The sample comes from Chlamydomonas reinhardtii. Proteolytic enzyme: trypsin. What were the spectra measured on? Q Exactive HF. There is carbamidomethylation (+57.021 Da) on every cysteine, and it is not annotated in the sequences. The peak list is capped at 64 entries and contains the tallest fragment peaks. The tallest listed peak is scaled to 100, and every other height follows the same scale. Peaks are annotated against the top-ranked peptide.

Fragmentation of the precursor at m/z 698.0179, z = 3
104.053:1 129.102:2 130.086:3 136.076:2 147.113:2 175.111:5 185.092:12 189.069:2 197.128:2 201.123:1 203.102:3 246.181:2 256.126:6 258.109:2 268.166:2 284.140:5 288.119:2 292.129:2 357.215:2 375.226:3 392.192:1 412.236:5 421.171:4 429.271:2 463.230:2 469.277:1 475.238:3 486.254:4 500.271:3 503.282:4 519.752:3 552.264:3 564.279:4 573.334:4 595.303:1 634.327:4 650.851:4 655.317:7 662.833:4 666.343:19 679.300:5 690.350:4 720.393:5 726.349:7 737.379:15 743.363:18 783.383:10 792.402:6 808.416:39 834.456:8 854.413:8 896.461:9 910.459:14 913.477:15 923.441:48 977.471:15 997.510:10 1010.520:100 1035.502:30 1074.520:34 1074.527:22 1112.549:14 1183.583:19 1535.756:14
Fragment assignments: 147.113: y1 | 246.181: y2 | 375.226: y3 | 503.282: y4 | 666.343: y5 | 737.379: y6 | 808.416: y7 | 923.441: y8 | 1535.756: y13 | 203.102: b2 | 129.102: y1-H2O | 130.086: y1-NH3 | 357.215: y3-H2O | 486.254: y4-NH3 | 185.092: b2-H2O | 256.126: b3-H2O | 519.752: b9-H2O++ | 258.109: int DAA | 412.236: int PWK | 421.171: int YQE | 655.317: int PWKNE | 136.076: imm(Y)
Peptide call: TTAPWKNEQLDAAYQEVK
Confidence: very high
Next best: none close
Mods: none
Calculated monoisotopic mass: 2091.0273 Da
Intensity explained: 33%
Backbone bonds with an ion: 10 of 17
Organism: Chlamydomonas reinhardtii
Neutral mass: 2091.032 Da